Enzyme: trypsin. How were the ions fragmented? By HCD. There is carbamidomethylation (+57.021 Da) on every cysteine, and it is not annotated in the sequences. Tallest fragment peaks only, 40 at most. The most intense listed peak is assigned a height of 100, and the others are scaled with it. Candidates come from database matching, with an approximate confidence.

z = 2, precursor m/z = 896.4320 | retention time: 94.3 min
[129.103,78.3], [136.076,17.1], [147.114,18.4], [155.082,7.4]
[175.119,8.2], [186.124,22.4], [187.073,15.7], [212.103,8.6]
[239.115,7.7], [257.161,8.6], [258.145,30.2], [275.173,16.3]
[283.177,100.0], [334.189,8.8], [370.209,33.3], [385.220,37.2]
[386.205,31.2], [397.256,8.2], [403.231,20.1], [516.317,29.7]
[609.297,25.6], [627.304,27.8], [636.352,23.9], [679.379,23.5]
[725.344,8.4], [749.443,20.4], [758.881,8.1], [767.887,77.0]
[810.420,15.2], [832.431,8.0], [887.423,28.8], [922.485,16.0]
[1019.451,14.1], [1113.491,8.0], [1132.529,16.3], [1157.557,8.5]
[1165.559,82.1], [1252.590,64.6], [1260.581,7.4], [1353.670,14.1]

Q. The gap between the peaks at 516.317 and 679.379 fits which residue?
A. For a gap of 163.062, the match is tyrosine (Y), with residue mass 163.063.

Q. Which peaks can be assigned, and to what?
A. 147.114 -> y1 +K | 275.173 -> y2 +Q | 403.231 -> y3 +Q | 516.317 -> y4 +I | 679.379 -> y5 +Y | 810.420 -> y6 +M | 1165.559 -> y9 +PEE | 1252.590 -> y10 +S | 767.887 -> y13^2+ +PGK | 187.073 -> b2 +EG | 1113.491 -> b11 | 129.103 -> y1-H2O | 257.161 -> y2-H2O | 258.145 -> y2-NH3 | 385.220 -> y3-H2O | 386.205 -> y3-NH3 | 758.881 -> y13-H2O^2+ | 609.297 -> b7-H2O | 887.423 -> parent-H2O^2+ | 155.082 -> int. PG | 186.124 -> int. GK | 283.177 -> int. PGK | 370.209 -> int. IQQ | 136.076 -> immonium Y

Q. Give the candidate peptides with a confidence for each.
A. EGAPGKSPEEMYIQQK
Match probability: 99%

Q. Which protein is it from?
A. Beta-catenin-interacting protein 1 (CTNNBIP1, Q9NSA3), residues 4 to 19.

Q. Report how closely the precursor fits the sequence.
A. m/z (calc) = 896.4327; error = -0.8 ppm.